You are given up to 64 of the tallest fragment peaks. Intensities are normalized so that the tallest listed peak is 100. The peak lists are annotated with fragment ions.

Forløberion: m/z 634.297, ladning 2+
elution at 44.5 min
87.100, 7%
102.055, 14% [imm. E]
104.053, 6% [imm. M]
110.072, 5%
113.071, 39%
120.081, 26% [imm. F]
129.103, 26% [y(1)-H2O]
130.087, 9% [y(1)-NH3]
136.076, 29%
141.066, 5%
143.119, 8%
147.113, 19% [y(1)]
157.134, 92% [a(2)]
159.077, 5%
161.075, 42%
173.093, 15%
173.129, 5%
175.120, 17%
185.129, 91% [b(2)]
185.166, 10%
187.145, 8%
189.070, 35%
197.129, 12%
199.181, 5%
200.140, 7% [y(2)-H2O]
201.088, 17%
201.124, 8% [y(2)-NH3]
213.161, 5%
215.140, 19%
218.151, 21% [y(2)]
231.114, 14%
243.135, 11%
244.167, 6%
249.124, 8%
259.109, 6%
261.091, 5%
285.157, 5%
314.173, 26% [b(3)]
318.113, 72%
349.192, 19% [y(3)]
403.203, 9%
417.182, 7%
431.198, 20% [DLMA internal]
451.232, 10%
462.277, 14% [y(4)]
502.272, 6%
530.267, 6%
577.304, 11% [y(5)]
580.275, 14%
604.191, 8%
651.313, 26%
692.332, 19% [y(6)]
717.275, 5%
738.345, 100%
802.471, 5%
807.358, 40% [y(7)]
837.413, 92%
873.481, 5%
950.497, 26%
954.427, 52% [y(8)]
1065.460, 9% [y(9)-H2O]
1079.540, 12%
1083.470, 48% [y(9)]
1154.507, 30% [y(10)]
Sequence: IAEFDDDLMAK - 0.99
Modifications: none
Elemental formula: C55H86N12O20S
Monoisotopic mass: 1266.5802 Da
Intensity explained: 45%
Bond coverage: 10 of 10
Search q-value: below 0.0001
Residues whose order the peaks leave open: none

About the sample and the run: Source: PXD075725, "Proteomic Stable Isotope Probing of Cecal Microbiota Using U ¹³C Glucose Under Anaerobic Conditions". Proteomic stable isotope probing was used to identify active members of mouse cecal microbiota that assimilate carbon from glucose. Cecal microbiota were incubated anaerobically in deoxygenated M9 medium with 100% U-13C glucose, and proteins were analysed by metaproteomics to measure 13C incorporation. Sample conditions: organism: mouse cecal microbiota; treatment: 100% U-13C glucose labelling; medium: deoxygenated M9 medium with 0.3 g/L sodium thioglycolate; setting: anaerobic incubation. The peptides come from proteins digested with trypsin. MS/MS on Orbitrap Fusion Lumos, fragmentation by HCD.